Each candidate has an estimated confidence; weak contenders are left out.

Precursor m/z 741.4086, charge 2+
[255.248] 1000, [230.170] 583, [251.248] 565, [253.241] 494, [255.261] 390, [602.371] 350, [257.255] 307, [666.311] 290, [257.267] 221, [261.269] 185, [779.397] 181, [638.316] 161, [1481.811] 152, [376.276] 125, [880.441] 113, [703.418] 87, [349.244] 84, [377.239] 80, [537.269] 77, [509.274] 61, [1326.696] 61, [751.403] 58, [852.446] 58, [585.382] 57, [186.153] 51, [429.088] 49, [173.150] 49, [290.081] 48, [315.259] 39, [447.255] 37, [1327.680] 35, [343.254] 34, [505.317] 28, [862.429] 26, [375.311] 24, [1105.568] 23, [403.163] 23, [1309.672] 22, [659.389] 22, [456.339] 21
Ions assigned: [(230.170, "cleaved tag"), (349.244, "a1"), (376.276, "y1"), (377.239, "b1"), (403.163, "C(cam)EL internal"), (505.317, "y2"), (509.274, "a2"), (537.269, "b2"), (602.371, "y3"), (638.316, "a3"), (666.311, "b3"), (703.418, "y4"), (751.403, "a4"), (779.397, "b4"), (852.446, "a5"), (862.429, "b5-H2O"), (880.441, "b5"), (1105.568, "y7"), (1481.811, "precursor")]
Shortlist: {"(tmt)-FC(cam)ELTPEK(tmt)": "secure, 99%"}
Chemical formula: C61[13C]8H110N12[15N]2O19S
Calculated mass: 1480.8001 Da
Error: +1.7 ppm
Explained intensity: 41%
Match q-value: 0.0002
Source protein: T-complex protein 1 subunit epsilon (A0A3Q2CIH6)
Position in protein: 345-352
Measured neutral mass: 1480.803 Da
Residues the ladder does not order: none

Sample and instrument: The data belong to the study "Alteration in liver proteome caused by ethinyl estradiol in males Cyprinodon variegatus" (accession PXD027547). The sample was prepared from Cyprinodon variegatus. Sample conditions: run type: fraction series; material: liver; sex: male; TMT mix: 5 ethinyl estradiol 100 ng/L pools and 5 solvent control (DMSO) pools; time: 7 days exposure. Digest: trypsin. What were the spectra measured on? LTQ Orbitrap Elite.